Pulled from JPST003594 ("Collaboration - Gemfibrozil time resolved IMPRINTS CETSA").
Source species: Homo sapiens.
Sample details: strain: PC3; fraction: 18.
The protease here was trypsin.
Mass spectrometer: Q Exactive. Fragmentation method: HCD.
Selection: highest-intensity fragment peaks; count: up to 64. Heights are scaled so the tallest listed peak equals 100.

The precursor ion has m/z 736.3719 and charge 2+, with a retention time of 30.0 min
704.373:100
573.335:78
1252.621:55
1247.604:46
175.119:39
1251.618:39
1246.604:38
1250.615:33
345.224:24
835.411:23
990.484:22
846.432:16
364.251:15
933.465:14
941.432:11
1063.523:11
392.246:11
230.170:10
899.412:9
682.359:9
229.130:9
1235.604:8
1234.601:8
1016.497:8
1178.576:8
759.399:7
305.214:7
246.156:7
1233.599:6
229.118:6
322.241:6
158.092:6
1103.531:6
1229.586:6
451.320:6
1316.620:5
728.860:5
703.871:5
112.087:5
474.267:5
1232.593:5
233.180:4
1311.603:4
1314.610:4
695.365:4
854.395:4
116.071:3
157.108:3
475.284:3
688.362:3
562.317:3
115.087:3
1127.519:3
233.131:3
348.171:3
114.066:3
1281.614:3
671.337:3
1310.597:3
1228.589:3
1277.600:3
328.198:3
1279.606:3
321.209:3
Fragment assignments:
704.373	precursor-CH4SO++
573.335	y5+
175.119	y1+
345.224	y3+
835.411	b6-CH4SO+
846.432	y8+
364.251	a1+
933.465	y9+
1063.523	b8-CH4SO+
392.246	b1+
899.412	b6+
229.130	y2-NH3+
1016.497	y10-CH4SO+
759.399	y7+
305.214	tag ion
246.156	y2+
158.092	y1-NH3+
112.087	immonium R-NH3
474.267	y4+
157.108	y1-H2O+
475.284	b2-CH4SO+
688.362	y6+
562.317	b3-CH4SO+
1127.519	b8+
671.337	y6-NH3+
328.198	y3-NH3+
1279.606	b10-H2O+
Assignment: (tmtpro)-SM(ox)SSADVEVAR
Reliability: 99%
Other contenders: none
Molecular formula: C53[13C]7H103N15[15N]2O23S; Share of listed intensity explained: 52%; Protein's organism: Homo sapiens; Observed mass: 1470.729 Da; Residues whose order the peaks leave open: none